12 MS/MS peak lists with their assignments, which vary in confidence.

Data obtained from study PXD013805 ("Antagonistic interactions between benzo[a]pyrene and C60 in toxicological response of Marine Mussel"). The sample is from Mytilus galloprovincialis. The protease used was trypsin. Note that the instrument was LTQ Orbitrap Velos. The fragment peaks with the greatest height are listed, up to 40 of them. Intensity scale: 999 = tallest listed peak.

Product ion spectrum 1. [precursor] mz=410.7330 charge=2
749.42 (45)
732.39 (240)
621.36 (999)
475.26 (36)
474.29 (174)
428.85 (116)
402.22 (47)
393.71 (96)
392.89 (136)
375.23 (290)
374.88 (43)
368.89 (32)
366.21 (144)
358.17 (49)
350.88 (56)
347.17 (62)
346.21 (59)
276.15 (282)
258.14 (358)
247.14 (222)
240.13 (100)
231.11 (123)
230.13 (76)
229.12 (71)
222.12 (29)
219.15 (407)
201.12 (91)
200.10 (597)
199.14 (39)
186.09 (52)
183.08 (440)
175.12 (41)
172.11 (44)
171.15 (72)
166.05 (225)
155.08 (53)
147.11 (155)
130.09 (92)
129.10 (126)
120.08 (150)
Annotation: y5 = 621.36, b2 = 200.10, b2-NH3 = 183.08, int. FV-CO = 219.15, y2-H2O = 258.14, y3 = 375.23, y2 = 276.15, y6-NH3 = 732.39, int. FV = 247.14, y4 = 474.29, y1 = 147.11, imm(F) = 120.08, y6-H2O^2 = 366.21, y1-H2O = 129.10, y1-NH3 = 130.09, int. VE-CO = 201.12, int. VV-CO = 171.15, int. VE = 229.12, b3 = 347.17, int. FVV = 346.21, precursor-NH3^2 = 402.22, y6 = 749.42, a2 = 172.11, int. VV = 199.14, int. FVVE = 475.26
Assignment: AQFVVEK (almost certain)
Share of listed intensity explained: 81%
Protein match: Prohibitin (MGAL_10B003470, A0A8B6BJW5)

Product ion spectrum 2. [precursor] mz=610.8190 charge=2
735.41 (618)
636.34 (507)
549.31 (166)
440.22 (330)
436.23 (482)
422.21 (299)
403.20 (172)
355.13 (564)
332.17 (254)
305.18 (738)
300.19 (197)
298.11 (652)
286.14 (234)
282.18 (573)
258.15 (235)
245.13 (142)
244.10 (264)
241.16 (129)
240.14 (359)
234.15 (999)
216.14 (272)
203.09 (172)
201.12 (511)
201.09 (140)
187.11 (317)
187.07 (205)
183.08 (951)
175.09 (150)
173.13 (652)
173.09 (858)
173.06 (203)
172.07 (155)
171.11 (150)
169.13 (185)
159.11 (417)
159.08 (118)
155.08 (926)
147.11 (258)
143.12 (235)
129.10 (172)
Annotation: y2 = 234.15, b2-H2O = 183.08, a2 = 173.09, y3 = 305.18, int. SL-CO = 173.13, b3-H2O = 298.11, y7 = 735.41, int. IVS-H2O = 282.18, b4-H2O = 355.13, int. SL = 201.12, y6 = 636.34, y4 = 436.23, int. VS-CO = 159.11, int. VS = 187.11, y2-H2O = 216.14, int. ADG = 244.10, y1 = 147.11, int. SLM = 332.17, int. GI-CO = 143.12, int. DGI = 286.14, int. AD = 187.07, int. DG = 173.06, int. IVS = 300.19, int. MA = 203.09, y1-H2O = 129.10, int. SLMA = 403.20, y5 = 549.31, int. GI = 171.11, int. MA-CO = 175.09, int. LM = 245.13, b2 = 201.09, int. AS = 159.08
Assignment: EADGIVSLMASK (almost certain)
Share of listed intensity explained: 82%
Protein match: Protein disulfide-isomerase (MGAL_10B041861, A0A8B6G1S8)

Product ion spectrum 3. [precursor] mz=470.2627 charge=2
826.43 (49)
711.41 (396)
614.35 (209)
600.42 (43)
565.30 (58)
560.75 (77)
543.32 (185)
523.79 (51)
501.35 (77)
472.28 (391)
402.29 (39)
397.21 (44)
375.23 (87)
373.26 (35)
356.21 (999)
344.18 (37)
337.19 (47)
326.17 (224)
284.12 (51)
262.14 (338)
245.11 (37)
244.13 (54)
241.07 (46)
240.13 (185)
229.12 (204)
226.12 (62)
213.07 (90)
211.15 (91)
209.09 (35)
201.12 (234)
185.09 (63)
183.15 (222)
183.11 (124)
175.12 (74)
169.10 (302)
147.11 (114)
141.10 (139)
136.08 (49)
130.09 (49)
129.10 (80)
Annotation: y7^2 = 356.21, y7 = 711.41, y4 = 472.28, y2 = 262.14, int. PA = 169.10, a2 = 201.12, b3 = 326.17, int. PL-CO = 183.15, y6 = 614.35, b2 = 229.12, y5 = 543.32, int. PAA = 240.13, int. PA-CO = 141.10, y1 = 147.11, int. PL = 211.15, y3 = 375.23, y1-H2O = 129.10, b6 = 565.30, y2-H2O = 244.13, int. DPA = 284.12, y1-NH3 = 130.09, y8 = 826.43, int. PAAP = 337.19, b4 = 397.21, y2-NH3 = 245.11
Assignment: IDPAAPLDK (almost certain)
Share of listed intensity explained: 84%
Protein match: Alcohol dehydrogenase-like C-terminal domain-containing protein (MGAL_10B040355, A0A8B6EK77)

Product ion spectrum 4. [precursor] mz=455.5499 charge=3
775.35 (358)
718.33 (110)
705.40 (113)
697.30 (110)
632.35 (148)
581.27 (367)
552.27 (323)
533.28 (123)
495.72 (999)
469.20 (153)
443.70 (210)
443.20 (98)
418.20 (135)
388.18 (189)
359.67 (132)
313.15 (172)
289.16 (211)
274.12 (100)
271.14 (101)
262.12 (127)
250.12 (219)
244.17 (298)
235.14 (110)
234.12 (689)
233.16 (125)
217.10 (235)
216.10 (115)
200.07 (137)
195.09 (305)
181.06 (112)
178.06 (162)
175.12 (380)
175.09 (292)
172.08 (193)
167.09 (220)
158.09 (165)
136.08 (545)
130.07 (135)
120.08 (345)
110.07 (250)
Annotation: y8^2 = 495.72, a2 = 234.12, imm(Y) = 136.08, y1 = 175.12, y4 = 581.27, y6 = 775.35, imm(F) = 120.08, y9^2 = 552.27, int. GH = 195.09, imm(H) = 110.07, int. GH-CO = 167.09, y2 = 289.16, y7-NH3^2 = 443.70, y6^2 = 388.18, y1-NH3 = 158.09, y3 = 418.20, y5^2 = 359.67, b2 = 262.12, int. SQ = 216.10, y5 = 718.33, y7-H2O^2 = 443.20
Assignment: NFISQGHYENR (almost certain)
Share of listed intensity explained: 67%

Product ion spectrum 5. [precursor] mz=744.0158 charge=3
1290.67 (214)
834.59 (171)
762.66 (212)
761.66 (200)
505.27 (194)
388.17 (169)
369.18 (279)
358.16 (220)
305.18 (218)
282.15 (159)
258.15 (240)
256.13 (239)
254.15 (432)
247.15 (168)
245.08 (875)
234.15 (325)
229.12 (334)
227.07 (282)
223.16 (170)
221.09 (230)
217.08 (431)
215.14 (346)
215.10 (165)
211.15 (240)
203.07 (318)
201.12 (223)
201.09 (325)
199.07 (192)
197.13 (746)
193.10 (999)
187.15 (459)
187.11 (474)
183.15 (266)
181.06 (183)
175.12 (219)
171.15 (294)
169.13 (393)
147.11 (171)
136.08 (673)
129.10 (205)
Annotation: b2-H2O = 197.13, imm(Y) = 136.08, a2 = 187.15, b3-H2O = 254.15, b2 = 215.14, y2 = 234.15, int. DEL = 358.16, y3 = 305.18, y1-H2O = 129.10, y5 = 505.27, y1 = 147.11
Assignment: LTGYSDVEDELDEMKAEASK (highly likely)
Share of listed intensity explained: 32%
Protein match: MFS transporter, SP family, solute carrier family 2 (Facilitated glucose transporter), member 1 (MGAL_10B088013, A0A8B6DPP8)

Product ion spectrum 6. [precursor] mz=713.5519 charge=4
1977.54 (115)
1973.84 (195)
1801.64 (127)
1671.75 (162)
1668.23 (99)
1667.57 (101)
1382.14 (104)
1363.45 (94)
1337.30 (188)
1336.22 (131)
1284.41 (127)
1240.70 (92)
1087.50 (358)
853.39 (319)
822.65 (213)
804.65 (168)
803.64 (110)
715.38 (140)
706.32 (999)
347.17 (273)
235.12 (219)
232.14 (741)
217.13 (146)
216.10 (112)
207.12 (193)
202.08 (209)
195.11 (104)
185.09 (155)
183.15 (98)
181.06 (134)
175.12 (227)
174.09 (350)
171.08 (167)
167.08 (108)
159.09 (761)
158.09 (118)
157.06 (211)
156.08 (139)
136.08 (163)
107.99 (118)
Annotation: y6 = 706.32, imm(W) = 159.09, y2 = 232.14, y9 = 1087.50, y3^2 = 174.09, y7 = 853.39, y3 = 347.17, y1 = 175.12, b2 = 202.08, y16 = 1973.84, y1-NH3 = 158.09, int. TGG = 216.10
Assignment: NSC(cam)TGGDWQDEEKEQPHFPFDDGR (highly likely)
Share of listed intensity explained: 54%
Protein match: Galectin domain-containing protein (MGAL_10B059575, A0A8B6H8S0)

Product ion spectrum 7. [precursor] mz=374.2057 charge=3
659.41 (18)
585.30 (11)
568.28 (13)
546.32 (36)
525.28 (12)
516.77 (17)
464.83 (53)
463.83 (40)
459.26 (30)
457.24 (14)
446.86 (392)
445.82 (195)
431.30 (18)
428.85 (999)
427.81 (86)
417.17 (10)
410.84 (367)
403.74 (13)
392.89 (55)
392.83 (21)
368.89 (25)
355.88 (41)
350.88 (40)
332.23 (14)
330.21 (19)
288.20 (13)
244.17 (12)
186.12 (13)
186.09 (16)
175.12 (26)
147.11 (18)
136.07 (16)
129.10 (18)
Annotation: y5 = 546.32, y8-H2O^2 = 459.26, y6^2 = 330.21, y6 = 659.41, y4 = 431.30, y1 = 147.11, y1-H2O = 129.10, y9-NH3^2 = 516.77, b2 = 186.09, y3 = 332.23, y7^2 = 403.74, y9^2 = 525.28
Assignment: ANEFIDVGKK (highly likely)
Share of listed intensity explained: 9%
Protein match: Eukaryotic translation initiation factor 3 subunit A (MGAL_10B047468, A0A8B6EYI6)

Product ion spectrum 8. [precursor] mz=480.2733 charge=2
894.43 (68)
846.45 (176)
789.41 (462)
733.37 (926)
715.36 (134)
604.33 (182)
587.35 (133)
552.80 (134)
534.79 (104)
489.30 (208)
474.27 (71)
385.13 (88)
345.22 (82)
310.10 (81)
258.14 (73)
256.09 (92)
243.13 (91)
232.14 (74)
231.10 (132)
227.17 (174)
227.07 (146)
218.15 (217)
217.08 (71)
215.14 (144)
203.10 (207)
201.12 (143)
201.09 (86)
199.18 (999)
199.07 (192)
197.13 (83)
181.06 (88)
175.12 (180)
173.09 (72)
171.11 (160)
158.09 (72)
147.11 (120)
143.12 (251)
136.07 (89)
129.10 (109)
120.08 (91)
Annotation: a2 = 199.18, y7 = 733.37, int. GL-CO = 143.12, y2 = 218.15, y5 = 489.30, int. DT-H2O = 199.07, y6 = 604.33, y8 = 846.45, b2 = 227.17, int. GL = 171.11, int. IE-CO = 215.14, y2-NH3 = 201.12, y7-H2O = 715.36, y1 = 147.11, y1-H2O = 129.10, int. IE = 243.13, int. DT = 217.08
Assignment: LIEDTGLAK (almost certain)
Share of listed intensity explained: 61%
Protein match: Transforming growth factor-beta-induced protein (MGAL_10B071309, A0A8B6C1U1)

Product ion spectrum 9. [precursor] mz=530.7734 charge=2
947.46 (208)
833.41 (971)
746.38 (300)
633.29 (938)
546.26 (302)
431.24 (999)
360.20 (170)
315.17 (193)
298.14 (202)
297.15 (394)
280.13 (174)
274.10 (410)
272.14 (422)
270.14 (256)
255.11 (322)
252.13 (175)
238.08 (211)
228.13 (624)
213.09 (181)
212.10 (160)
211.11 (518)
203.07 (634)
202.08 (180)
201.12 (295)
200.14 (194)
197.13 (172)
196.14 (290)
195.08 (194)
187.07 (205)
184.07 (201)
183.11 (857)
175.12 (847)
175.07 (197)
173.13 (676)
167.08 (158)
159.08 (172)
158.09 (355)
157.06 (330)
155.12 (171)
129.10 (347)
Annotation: y4 = 431.24, y8 = 833.41, y6 = 633.29, int. SL-H2O = 183.11, y1 = 175.12, int. SL-CO = 173.13, int. SD = 203.07, b2 = 228.13, b2-NH3 = 211.11, y2-NH3 = 272.14, int. SDA = 274.10, b3-H2O = 297.15, y1-NH3 = 158.09, y5 = 546.26, y7 = 746.38, int. SL = 201.12, y9 = 947.46, int. DA = 187.07, b3-NH3 = 298.14, int. NS-H2O = 184.07, int. SD-CO = 175.07, a2 = 200.14, b3 = 315.17, int. NS = 202.08, int. DA-CO = 159.08, y3 = 360.20
Assignment: LNSLSDAANR (almost certain)
Share of listed intensity explained: 78%
Protein match: Spectrin alpha (MGAL_10B045158, A0A8B6D810)

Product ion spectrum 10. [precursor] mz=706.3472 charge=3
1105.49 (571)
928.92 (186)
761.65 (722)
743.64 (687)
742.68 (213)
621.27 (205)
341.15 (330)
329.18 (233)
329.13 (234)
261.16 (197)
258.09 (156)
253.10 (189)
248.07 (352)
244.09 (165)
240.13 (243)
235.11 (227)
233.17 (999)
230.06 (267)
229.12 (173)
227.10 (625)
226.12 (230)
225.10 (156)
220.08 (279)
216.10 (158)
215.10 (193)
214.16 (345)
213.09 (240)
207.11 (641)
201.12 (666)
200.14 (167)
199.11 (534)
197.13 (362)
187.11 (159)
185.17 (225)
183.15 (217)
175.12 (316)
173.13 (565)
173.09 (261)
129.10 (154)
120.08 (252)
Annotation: a2 = 233.17, y9 = 1105.49, y1 = 175.12, imm(F) = 120.08, b2 = 261.16, y16^2 = 928.92
Assignment: FITAVDIDHPEC(cam)TENLSR (about even)

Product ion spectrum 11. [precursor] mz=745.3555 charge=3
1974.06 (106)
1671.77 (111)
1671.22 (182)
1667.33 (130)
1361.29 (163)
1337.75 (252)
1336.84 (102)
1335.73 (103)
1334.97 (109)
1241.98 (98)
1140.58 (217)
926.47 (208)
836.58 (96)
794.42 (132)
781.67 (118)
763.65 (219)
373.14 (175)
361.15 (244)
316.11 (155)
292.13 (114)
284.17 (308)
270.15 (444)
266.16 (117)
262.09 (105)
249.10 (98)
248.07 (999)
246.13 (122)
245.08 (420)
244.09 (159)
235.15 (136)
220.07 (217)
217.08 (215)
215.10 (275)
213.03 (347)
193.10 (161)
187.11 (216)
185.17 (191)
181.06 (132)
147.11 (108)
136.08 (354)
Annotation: b2 = 248.07, imm(Y) = 136.08, y2 = 284.17, b3 = 361.15, y10 = 1140.58, a2 = 220.07, y8 = 926.47, int. DEAG = 373.14, int. DEA = 316.11, y7-NH3 = 794.42, y2-H2O = 266.16, int. AGY = 292.13, y1 = 147.11
Assignment: SC(cam)LVDEAGYVDVDQGTLQHK (highly likely)
Share of listed intensity explained: 41%
Protein match: Sulfide:quinone oxidoreductase, mitochondrial (MGAL_10B058865, A0A8B6HA03)

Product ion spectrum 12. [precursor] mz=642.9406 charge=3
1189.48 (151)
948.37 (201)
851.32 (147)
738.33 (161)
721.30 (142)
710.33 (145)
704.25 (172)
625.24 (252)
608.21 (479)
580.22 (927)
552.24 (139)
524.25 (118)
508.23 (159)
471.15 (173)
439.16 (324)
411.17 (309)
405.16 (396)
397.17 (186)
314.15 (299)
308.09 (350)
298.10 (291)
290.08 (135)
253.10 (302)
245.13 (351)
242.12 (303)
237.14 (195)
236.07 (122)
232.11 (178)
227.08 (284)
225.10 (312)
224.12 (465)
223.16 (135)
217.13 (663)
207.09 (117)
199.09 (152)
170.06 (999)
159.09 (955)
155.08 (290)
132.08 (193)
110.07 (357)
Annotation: imm(W) = 159.09, int. PFC(cam) = 405.16, imm(H) = 110.07, y2 = 308.09, int. GEDH = 439.16, int. PGS = 242.12, b5 = 625.24, y7 = 948.37, int. C(cam)VH = 397.17, y5 = 704.25, b6 = 738.33, y10 = 1189.48, y6 = 851.32, a6 = 710.33, y2-H2O = 290.08
Assignment: WGEDHIPGSPFC(cam)VHC(cam)E (highly likely)
Share of listed intensity explained: 35%
Protein match: Calponin-homology (CH) domain-containing protein (MGAL_10B092334B, A0A8B6CEG0)